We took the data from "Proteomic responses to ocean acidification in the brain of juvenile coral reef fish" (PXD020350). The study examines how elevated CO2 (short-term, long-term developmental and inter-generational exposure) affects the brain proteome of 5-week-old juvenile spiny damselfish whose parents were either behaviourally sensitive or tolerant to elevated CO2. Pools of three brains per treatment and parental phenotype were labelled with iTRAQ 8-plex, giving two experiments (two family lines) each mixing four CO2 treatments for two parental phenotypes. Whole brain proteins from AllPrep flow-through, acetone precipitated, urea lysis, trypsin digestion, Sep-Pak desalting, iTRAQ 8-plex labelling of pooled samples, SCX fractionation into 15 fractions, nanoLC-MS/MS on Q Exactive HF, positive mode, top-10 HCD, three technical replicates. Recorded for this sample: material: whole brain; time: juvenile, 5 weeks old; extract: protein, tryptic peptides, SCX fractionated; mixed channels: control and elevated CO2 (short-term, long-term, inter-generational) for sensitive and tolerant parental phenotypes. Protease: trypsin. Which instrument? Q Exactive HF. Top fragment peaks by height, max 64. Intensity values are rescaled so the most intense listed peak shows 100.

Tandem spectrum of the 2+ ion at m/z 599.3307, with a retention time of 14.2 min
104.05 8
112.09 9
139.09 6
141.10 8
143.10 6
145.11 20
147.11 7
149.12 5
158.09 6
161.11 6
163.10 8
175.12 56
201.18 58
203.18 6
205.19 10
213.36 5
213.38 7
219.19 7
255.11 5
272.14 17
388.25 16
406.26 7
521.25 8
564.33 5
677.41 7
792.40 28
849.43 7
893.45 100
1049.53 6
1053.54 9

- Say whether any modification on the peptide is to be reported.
  Yes, this peptide carries an iTRAQ 8-plex tag on the N-terminus.

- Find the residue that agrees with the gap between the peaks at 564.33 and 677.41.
  Observed 113.08, residue mass 113.08, matched to leucine or isoleucine (L/I).

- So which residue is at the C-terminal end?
  Residue: arginine (R).

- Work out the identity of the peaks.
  {"y1": 175.12, "y4": 521.25, "y7": 792.40, "b1": 406.26, "b3": 564.33, "b4": 677.41, "y1-NH3": 158.09, "y2-NH3": 272.14, "immonium M": 104.05, "immonium R-NH3": 112.09}

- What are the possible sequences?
  [iTRAQ8plex]-TGTLTMNR
Certainty: 95%

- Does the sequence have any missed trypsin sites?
  Zero missed sites.

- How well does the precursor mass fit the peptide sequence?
  The calculated m/z equals 599.3318; accordingly, the error equals -1.8 ppm.

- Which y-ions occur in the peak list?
  y1, y4 and y7.

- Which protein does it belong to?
  Calcium-transporting ATPase (A0A3Q1HXX8), residues 478 to 485 (shared; other genes: 8).